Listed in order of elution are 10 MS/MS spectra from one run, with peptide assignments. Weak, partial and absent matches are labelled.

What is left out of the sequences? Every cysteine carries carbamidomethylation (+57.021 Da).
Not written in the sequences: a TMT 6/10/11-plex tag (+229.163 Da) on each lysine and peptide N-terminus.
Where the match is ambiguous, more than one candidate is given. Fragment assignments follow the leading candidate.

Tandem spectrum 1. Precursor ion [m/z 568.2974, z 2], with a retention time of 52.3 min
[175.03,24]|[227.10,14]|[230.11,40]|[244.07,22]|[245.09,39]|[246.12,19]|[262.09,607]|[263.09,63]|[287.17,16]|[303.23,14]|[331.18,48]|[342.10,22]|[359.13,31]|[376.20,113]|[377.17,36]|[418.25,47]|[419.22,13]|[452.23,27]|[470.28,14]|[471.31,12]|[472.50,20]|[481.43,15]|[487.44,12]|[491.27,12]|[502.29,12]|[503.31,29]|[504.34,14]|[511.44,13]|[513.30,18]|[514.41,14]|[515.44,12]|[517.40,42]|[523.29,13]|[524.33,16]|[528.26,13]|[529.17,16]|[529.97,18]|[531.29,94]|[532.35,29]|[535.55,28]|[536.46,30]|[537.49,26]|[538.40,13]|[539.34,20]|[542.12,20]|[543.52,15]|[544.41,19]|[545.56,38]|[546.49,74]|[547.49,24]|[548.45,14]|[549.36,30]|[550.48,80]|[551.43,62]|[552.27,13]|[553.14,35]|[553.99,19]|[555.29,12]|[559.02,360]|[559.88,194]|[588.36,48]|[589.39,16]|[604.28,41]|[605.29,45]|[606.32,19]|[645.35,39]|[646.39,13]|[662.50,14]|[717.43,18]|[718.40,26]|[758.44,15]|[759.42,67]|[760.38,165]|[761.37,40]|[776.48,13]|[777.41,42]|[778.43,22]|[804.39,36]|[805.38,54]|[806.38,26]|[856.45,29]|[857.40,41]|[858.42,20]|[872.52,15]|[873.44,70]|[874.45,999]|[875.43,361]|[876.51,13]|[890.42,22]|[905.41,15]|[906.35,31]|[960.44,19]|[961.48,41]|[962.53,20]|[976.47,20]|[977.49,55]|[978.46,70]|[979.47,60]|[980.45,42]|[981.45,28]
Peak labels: 175.03 [y_1], 245.09 [y_2-17], 262.09 [y_2], 331.18 [b_1], 359.13 [y_3-18], 377.17 [y_3], 418.25 [b_2], 419.22 [b_2 iso1], 503.31 [a_3], 531.29 [b_3], 532.35 [b_3 iso1], 559.02 [precursor-18(2+)], 588.36 [b_4], 589.39 [b_4 iso1], 605.29 [y_6], 606.32 [y_6 iso1], 645.35 [b_5], 646.39 [b_5 iso1], 718.40 [y_7], 759.42 [b_6], 805.38 [y_8], 806.38 [y_8 iso1], 856.45 [b_7-18], 857.40 [b_7-17], 858.42 [b_7-17 iso1], 874.45 [b_7], 875.43 [b_7 iso1], 961.48 [b_8], 962.53 [b_8 iso1]
What it could be:
1. TSLGGNN[+0.9840]SR: 98%
Elemental formula: C42[13C]4H79N14[15N]O18
Calculated mass: 1134.5832 Da
Backbone bonds with an ion: 8 of 8
Precursor neutral mass: 1134.580 Da

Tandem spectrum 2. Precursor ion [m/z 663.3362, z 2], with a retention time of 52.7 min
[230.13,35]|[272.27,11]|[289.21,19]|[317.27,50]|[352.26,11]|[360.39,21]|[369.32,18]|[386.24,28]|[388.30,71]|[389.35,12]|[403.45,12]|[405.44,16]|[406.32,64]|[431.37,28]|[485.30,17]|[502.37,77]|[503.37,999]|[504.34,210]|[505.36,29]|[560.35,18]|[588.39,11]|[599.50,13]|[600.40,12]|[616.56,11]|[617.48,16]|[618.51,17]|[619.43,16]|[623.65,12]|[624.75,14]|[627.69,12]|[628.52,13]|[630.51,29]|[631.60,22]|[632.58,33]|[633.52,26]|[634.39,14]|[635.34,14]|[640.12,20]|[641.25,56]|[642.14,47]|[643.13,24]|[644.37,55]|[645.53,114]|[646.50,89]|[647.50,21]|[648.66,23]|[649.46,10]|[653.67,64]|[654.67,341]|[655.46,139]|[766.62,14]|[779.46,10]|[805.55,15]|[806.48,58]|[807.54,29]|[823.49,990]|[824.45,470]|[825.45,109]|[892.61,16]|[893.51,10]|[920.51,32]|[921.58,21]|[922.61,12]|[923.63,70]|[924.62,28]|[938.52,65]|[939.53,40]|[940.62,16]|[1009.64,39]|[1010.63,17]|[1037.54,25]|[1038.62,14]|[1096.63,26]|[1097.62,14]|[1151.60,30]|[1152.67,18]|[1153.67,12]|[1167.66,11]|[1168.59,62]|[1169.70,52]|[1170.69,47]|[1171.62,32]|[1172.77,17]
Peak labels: 317.27 [b_1], 360.39 [a_2], 386.24 [y_3-17], 388.30 [b_2], 389.35 [b_2 iso1], 502.37 [y_4], 503.37 [b_3], 504.34 [b_3 iso1], 644.37 [b_5-17], 654.67 [precursor-18(2+)], 823.49 [y_7], 920.51 [y_8-18], 921.58 [y_8-18 iso1], 923.63 [b_7], 924.62 [b_7 iso1], 938.52 [y_8], 939.53 [y_8 iso1], 1037.54 [b_8], 1038.62 [b_8 iso1], 1151.60 [b_9], 1152.67 [b_9 iso1]
What it could be:
1. SAN[+0.9840]GTYVNNR: 99%
Elemental formula: C52[13C]4H89N16[15N]O20
Calculated mass: 1324.6574 Da
Backbone bonds with an ion: 7 of 9
Precursor neutral mass: 1324.658 Da

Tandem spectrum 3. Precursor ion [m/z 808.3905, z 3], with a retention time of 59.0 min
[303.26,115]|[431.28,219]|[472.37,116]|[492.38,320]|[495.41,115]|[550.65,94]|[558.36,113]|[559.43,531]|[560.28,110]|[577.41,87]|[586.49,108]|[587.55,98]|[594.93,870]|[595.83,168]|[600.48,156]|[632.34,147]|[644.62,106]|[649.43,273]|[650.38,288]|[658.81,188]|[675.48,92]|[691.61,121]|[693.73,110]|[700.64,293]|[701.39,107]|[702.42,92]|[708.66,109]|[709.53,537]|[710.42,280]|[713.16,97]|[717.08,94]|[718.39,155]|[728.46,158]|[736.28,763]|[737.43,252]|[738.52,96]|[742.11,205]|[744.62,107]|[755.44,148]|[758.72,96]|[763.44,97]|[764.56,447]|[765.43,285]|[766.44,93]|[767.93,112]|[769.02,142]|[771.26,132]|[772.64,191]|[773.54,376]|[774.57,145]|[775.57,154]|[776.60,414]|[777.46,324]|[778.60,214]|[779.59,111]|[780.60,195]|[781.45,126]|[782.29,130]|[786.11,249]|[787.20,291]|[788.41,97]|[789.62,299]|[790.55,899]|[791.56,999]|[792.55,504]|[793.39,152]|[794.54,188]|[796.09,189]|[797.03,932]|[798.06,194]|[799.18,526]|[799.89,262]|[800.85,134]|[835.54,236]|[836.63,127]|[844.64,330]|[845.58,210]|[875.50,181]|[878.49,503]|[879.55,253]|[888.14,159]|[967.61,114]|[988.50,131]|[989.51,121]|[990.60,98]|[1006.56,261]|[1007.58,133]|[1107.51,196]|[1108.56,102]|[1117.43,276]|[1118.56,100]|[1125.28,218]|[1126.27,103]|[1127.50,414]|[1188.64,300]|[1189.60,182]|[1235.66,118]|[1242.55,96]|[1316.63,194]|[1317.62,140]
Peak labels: 303.26 [y_2], 431.28 [y_3], 472.37 [b_2], 559.43 [b_7(2+)], 600.48 [b_3], 649.43 [y_4], 658.81 [b_9(2+)], 709.53 [b_10(2+)], 728.46 [b_4], 736.28 [y_5], 737.43 [y_5 iso1], 764.56 [b_11-18(2+)], 773.54 [b_11(2+)], 844.64 [b_13(2+)], 875.50 [b_5], 878.49 [y_7], 879.55 [y_7 iso1], 888.14 [b_14(2+)], 1006.56 [y_8], 1007.58 [y_8 iso1], 1107.51 [y_9], 1108.56 [y_9 iso1], 1117.43 [b_7], 1118.56 [b_7 iso1], 1125.28 [b_17(2+)], 1188.64 [b_8], 1189.60 [b_8 iso1], 1235.66 [y_10], 1316.63 [b_9], 1317.62 [b_9 iso1]
What it could be:
1. IEQQM[+15.9949]NQAQTQAASW[+31.9898]QQR: 90%
Elemental formula: C96[13C]4H160N31[15N]O36S
Calculated mass: 2422.1498 Da
Backbone bonds with an ion: 14 of 17
Precursor neutral mass: 2422.150 Da

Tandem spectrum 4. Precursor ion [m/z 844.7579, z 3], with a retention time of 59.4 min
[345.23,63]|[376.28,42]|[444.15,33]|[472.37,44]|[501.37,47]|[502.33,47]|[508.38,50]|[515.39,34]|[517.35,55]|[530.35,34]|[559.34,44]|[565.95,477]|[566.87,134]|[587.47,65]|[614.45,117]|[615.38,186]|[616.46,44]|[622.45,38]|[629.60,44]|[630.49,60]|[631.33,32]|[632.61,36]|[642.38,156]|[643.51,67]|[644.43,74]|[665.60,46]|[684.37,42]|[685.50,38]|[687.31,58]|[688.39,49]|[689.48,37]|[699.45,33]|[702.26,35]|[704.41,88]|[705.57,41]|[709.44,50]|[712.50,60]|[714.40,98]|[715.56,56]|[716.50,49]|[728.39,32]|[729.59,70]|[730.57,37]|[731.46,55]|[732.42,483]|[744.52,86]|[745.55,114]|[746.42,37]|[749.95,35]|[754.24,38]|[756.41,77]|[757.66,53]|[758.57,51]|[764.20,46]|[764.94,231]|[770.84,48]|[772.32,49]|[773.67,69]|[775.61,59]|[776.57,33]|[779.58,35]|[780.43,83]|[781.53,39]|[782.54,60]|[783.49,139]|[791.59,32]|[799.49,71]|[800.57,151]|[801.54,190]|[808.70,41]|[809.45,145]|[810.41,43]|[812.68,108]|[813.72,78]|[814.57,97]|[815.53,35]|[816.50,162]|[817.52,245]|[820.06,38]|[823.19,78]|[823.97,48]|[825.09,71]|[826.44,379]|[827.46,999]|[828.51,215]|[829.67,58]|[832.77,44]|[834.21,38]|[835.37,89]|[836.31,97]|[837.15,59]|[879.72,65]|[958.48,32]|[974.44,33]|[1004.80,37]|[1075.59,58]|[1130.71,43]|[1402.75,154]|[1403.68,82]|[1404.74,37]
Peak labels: 565.95 [b_7(2+)], 704.41 [y_5], 705.57 [y_5 iso1], 756.41 [b_4], 835.37 [b_12-17(2+) or b_12-18(2+)], 974.44 [y_8], 1075.59 [y_9], 1130.71 [b_7], 1402.75 [y_12], 1403.68 [y_12 iso1]
What it could be:
1. RIEQQMN[+0.9840]QAQTQAASWQQR: 95%
Elemental formula: C102[13C]4H171N34[15N]O35S
Calculated mass: 2531.2502 Da
Backbone bonds with an ion: 5 of 18
Precursor neutral mass: 2531.252 Da

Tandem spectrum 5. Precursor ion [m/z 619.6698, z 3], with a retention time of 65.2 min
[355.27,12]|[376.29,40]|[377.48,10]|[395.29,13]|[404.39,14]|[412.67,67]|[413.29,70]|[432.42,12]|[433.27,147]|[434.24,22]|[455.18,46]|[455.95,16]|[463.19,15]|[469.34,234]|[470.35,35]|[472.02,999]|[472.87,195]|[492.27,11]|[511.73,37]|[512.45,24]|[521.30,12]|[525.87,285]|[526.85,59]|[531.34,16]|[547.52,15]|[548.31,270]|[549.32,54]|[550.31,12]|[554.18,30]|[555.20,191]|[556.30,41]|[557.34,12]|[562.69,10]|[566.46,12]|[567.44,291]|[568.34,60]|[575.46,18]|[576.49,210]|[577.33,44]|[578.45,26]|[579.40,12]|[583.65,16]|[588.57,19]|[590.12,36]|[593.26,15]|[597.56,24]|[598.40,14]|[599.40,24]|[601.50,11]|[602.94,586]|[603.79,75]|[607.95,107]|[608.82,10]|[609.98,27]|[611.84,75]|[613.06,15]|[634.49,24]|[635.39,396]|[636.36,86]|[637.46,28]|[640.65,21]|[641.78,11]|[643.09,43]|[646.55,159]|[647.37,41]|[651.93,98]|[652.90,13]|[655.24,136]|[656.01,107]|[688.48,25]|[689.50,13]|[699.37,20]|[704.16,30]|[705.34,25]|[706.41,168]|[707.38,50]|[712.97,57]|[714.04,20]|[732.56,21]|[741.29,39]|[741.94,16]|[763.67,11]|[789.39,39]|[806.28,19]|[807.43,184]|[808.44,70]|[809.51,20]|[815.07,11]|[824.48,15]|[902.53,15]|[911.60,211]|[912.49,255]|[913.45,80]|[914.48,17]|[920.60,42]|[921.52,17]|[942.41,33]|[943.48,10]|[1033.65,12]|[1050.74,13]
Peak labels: 376.29 [y_1], 377.48 [y_1 iso1], 412.67 [b_6(2+)], 433.27 [y_2], 434.24 [y_2 iso1], 469.34 [b_7(2+)], 525.87 [b_8(2+)], 548.31 [y_3], 549.32 [y_3 iso1], 555.20 [b_3], 556.30 [b_3 iso1], 567.44 [b_9-18(2+)], 576.49 [b_9(2+)], 602.94 [b_10-18(2+)], 611.84 [b_10(2+)], 635.39 [y_4], 636.36 [y_4 iso1], 646.55 [b_11-18(2+)], 651.93 [y_11(2+)], 655.24 [b_11(2+)], 706.41 [y_5], 707.38 [y_5 iso1], 712.97 [b_12(2+)], 789.39 [y_6-18], 807.43 [y_6], 808.44 [y_6 iso1], 920.60 [y_7], 921.52 [y_7 iso1]
What it could be:
1. GMHPGDILTASN[+0.9840]GK: 99%
Elemental formula: C74[13C]8H135N19[15N]2O25S
Calculated mass: 1855.9868 Da
Backbone bonds with an ion: 9 of 13
Precursor neutral mass: 1855.988 Da

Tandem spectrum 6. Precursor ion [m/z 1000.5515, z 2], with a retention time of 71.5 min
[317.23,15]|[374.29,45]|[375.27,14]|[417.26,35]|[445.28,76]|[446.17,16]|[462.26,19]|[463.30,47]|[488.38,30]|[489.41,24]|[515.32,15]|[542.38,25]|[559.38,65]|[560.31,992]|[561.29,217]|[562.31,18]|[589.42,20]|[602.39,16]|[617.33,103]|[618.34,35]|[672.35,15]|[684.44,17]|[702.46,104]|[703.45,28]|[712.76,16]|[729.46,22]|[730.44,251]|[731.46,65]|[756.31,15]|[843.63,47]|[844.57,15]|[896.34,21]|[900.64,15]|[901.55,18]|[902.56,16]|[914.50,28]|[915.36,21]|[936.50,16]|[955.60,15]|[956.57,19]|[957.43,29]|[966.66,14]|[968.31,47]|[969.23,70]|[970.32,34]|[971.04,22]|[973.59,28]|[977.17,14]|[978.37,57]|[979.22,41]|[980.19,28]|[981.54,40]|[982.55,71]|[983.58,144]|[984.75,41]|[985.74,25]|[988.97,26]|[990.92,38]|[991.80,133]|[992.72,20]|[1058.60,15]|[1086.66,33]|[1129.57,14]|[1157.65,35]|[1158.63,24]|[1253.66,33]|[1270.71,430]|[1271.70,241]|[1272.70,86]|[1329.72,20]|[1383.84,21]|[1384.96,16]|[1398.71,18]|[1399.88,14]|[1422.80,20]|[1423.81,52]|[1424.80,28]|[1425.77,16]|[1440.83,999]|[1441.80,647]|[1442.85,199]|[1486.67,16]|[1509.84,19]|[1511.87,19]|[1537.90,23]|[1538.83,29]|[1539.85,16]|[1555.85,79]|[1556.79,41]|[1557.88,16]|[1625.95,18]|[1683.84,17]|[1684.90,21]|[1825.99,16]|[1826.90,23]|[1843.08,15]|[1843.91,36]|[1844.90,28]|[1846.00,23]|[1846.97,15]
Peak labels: 374.29 [b_2], 417.26 [a_3], 445.28 [b_3], 446.17 [b_3 iso1], 542.38 [b_4-18], 560.31 [b_4], 561.29 [b_4 iso1], 589.42 [a_5], 602.39 [y_5], 617.33 [b_5], 618.34 [b_5 iso1], 702.46 [a_6], 730.44 [b_6 or y_6], 843.63 [y_7], 844.57 [y_7 iso1], 896.34 [b_8-18], 914.50 [b_8], 973.59 [a_9], 981.54 [y_9-18], 982.55 [y_9-17], 983.58 [b_9-18], 984.75 [b_9-18 iso1], 991.80 [precursor-18(2+)], 1058.60 [b_10], 1086.66 [y_10], 1157.65 [b_11], 1158.63 [b_11 iso1], 1270.71 [y_12], 1271.70 [y_12 iso1], 1383.84 [y_13], 1384.96 [y_13 iso1], 1423.81 [y_14-17], 1424.80 [y_14-17 iso1], 1440.83 [y_14], 1441.80 [y_14 iso1], 1511.87 [b_14], 1537.90 [y_15-18], 1538.83 [y_15-17], 1539.85 [y_15-17 iso1], 1555.85 [y_15], 1556.79 [y_15 iso1], 1684.90 [a_16], 1825.99 [b_17]
What it could be:
1. SGAN[+0.9840]GIPSSGVIQINSIR: 98%
Elemental formula: C82[13C]4H147N24[15N]O29
Calculated mass: 1999.0901 Da
Backbone bonds with an ion: 11 of 17
Precursor neutral mass: 1999.088 Da

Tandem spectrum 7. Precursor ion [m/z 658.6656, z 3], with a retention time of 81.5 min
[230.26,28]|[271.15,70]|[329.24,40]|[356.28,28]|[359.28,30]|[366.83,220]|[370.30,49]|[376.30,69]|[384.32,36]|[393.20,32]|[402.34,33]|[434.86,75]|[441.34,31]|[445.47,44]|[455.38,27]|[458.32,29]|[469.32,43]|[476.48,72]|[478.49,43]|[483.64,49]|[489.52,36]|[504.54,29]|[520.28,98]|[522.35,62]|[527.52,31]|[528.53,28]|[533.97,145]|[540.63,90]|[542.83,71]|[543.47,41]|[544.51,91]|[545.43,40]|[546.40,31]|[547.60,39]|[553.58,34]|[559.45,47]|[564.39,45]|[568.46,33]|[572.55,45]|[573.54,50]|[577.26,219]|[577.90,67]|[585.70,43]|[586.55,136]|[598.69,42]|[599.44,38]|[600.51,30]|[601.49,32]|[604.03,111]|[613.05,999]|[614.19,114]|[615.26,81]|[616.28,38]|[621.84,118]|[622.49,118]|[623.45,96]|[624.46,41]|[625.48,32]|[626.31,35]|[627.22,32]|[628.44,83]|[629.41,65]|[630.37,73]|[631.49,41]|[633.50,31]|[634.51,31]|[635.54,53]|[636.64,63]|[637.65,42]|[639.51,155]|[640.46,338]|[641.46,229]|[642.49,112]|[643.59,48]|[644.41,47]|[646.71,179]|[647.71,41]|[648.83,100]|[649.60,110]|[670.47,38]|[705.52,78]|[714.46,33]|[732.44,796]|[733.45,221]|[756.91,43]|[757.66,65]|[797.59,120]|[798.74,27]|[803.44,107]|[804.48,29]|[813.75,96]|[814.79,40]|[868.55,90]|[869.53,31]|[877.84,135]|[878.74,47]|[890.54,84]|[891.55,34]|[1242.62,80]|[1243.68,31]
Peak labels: 366.83 [y_5(2+)], 393.20 [y_2], 522.35 [y_3], 533.97 [b_8-18(2+)], 577.26 [b_9-18(2+)], 586.55 [b_9(2+)], 613.05 [b_10-18(2+)], 621.84 [b_10(2+)], 732.44 [y_5], 733.45 [y_5 iso1], 803.44 [y_6], 804.48 [y_6 iso1], 868.55 [b_6], 869.53 [b_6 iso1], 890.54 [y_7], 891.55 [y_7 iso1], 1242.62 [b_10], 1243.68 [b_10 iso1]
What it could be:
1. LGFSAYSESAPLEW[+31.9898]R: 85%
2. something unlisted: 15%
Elemental formula: C87[13C]4H133N20[15N]O28
Calculated mass: 1972.9733 Da
Backbone bonds with an ion: 6 of 14
Precursor neutral mass: 1972.975 Da

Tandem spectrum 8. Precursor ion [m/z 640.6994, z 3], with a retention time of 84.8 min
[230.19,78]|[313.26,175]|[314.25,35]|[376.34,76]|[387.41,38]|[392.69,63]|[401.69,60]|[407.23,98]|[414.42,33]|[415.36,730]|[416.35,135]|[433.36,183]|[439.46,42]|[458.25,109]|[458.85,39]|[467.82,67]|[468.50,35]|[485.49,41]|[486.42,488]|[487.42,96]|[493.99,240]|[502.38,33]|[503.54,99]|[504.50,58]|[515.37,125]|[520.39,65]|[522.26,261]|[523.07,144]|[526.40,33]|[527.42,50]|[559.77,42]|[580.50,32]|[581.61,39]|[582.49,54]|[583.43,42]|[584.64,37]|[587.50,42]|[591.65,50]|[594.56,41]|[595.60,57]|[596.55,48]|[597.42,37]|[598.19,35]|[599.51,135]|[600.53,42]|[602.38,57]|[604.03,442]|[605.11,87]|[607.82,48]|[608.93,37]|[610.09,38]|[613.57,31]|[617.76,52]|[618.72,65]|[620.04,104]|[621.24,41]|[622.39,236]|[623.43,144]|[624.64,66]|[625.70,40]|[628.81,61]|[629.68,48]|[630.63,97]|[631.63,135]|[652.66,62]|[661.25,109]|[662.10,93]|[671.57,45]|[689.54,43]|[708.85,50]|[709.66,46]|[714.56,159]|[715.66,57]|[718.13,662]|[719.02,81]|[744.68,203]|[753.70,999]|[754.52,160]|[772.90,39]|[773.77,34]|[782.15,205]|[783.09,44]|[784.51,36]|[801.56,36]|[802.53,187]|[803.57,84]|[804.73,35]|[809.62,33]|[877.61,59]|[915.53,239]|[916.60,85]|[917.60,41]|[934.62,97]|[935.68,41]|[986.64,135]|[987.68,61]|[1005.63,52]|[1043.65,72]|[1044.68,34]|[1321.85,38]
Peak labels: -
What it could be: unassigned
Precursor neutral mass: 1919.076 Da

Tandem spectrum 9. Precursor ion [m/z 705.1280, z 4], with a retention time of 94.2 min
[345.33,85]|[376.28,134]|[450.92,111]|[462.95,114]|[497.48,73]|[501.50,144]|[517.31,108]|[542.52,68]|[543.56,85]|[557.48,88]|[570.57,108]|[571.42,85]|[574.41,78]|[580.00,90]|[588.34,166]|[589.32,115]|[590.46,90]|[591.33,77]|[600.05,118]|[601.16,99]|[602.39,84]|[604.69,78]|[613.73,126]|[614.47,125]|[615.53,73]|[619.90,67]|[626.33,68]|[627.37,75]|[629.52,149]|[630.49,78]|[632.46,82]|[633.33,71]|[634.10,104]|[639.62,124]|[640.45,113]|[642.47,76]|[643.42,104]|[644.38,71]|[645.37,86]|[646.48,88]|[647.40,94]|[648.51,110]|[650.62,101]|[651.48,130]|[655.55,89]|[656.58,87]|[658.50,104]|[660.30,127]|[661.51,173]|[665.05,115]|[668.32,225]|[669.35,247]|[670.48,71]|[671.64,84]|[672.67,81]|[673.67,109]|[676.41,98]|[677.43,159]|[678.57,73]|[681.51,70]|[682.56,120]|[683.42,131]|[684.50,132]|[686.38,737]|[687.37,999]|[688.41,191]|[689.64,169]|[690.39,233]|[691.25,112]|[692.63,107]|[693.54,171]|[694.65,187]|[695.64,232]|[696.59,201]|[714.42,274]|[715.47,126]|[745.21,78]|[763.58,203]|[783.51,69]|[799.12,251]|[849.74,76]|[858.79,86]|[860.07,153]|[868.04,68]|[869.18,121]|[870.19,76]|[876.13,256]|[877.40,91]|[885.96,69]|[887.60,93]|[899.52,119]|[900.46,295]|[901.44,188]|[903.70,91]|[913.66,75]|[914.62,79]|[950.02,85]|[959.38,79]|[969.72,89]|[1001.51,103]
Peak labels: 643.42 [b_5], 665.05 [b_12(2+)], 686.38 [a_6], 690.39 [y_6], 691.25 [y_6 iso1], 694.65 [y_12(2+)], 714.42 [b_6], 900.46 [y_8], 901.44 [y_8 iso1], 903.70 [y_16(2+)], 1001.51 [y_9]
What it could be:
1. AVEGGAPISFVATWTVTPLPADMTR isolated at M+1: 85%
2. something unlisted: 15%
Elemental formula: C125[13C]4H203N30[15N]O37S
Calculated mass: 2815.4781 Da
Backbone bonds with an ion: 8 of 24
Precursor neutral mass: 2816.483 Da (M+1 peak)

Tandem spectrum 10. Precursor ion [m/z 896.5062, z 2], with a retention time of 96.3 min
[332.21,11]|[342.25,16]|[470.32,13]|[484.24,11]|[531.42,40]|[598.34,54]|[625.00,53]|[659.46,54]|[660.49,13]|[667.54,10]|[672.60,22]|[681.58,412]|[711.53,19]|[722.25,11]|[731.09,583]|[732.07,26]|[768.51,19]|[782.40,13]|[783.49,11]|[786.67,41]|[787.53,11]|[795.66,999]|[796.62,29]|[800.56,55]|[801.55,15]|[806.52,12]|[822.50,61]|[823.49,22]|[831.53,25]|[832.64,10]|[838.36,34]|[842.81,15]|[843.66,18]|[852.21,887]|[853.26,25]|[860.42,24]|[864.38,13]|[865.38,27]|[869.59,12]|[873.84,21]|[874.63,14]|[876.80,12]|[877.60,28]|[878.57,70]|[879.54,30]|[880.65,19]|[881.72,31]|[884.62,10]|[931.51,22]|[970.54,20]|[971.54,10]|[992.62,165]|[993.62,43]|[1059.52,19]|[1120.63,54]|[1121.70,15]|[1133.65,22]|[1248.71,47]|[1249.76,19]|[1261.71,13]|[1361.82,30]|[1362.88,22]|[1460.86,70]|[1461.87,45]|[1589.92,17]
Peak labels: 332.21 [y_3], 531.42 [b_3], 659.46 [b_4], 660.49 [b_4 iso1], 672.60 [y_6], 800.56 [y_7], 801.55 [y_7 iso1], 822.50 [b_5], 823.49 [b_5 iso1], 879.54 [b_6], 880.65 [b_6 iso1], 992.62 [b_7], 993.62 [b_7 iso1], 1120.63 [b_8], 1121.70 [b_8 iso1], 1133.65 [y_10], 1248.71 [b_9], 1249.76 [b_9 iso1], 1361.82 [b_10], 1362.88 [b_10 iso1], 1460.86 [b_11], 1589.92 [b_12]
What it could be:
1. TSLQYGIQQLVEIA: 90%
Elemental formula: C78[13C]4H135N18[15N]O25
Calculated mass: 1790.9981 Da
Backbone bonds with an ion: 10 of 13
Precursor neutral mass: 1790.998 Da

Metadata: Taxon: Synechococcus elongatus PCC 7942 = FACHB-805. Experimental condition: strain: PCC 7942; time: dawn; extract: soluble supernatant fraction. The digesting enzyme was trypsin. These are CID spectra acquired on Orbitrap Fusion Lumos. MS2 resolution: low (0.5 m/z tolerance).